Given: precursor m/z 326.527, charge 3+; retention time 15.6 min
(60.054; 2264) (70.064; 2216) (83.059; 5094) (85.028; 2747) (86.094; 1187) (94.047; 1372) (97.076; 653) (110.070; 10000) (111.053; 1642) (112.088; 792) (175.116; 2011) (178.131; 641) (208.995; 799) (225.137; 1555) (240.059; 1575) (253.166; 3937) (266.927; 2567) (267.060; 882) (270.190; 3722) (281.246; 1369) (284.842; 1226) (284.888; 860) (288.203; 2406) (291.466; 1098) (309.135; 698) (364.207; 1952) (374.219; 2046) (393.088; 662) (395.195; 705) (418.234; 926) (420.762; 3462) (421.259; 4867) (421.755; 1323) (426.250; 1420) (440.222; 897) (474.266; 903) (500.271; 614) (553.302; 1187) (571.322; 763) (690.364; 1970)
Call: HLRPGEIR - very high
Mods: none | Molecular formula: C42H72N16O11 | Share of listed intensity explained: 43% | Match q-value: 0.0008 | Protein: Gluconate dehydratase (gnaD, I3R4V0) | Location: 202-209 | Order not shown by the fragments: G5-E6
Peaks accounted for: imm P = 70.064; imm L/I = 86.094; imm H = 110.070; imm R-NH3 = 112.088; y1+ = 175.116; y2-H2O+ = 270.190; y2+ = 288.203; y6++ = 364.207; y7++ = 420.762; RPGE internal = 440.222; y4+ = 474.266; y5-H2O+ = 553.302; y5+ = 571.322; b6+ = 690.364

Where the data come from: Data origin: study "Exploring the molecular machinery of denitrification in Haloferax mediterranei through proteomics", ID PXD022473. The specimen is from Haloferax mediterranei ATCC 33500. Recorded for this sample: strain: R-4 (ATCC 33500); material: membrane fraction (detergent micelles); genotype: wild type; treatment: anaerobic with 50 mM nitrate (denitrifying); time: 6 days anaerobic incubation; medium: 20% salt water with 0.5% yeast extract; extract: Triton X-100 solubilised membrane proteins; method: reversed-phase peptide LC, positive ESI QTOF, Auto MS/MS. The protease here was trypsin. Fragmentation | CID.